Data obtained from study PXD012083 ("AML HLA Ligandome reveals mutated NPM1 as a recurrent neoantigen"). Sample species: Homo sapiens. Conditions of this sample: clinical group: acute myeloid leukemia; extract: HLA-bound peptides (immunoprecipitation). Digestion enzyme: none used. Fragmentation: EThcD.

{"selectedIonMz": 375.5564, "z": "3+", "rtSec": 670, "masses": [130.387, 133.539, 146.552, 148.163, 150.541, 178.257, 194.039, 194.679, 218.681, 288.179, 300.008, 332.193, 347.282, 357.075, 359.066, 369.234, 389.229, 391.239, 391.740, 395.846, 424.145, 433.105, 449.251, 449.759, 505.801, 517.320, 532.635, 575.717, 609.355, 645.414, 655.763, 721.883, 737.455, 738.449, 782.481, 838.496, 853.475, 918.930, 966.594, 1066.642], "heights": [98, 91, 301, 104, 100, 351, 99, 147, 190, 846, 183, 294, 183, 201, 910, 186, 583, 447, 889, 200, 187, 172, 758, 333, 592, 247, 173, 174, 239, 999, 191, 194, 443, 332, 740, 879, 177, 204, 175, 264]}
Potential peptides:
  NRTKKHDLL [99%]
Chemical formula: C48H85N17O14 | Calculated mass: 1123.6462 Da | Share of listed intensity explained: 52% | Organism: Homo sapiens
Ions assigned: 645.41 c(5)+, 391.74 c(6)++, 838.50 z(7)+, 288.18 c(2)+, 449.25 c(7)++, 782.48 c(6)+, 505.80 y(8)++, 389.23 c(3)+, 737.46 z(6)+, 517.32 c(4)+, 609.36 z(5)+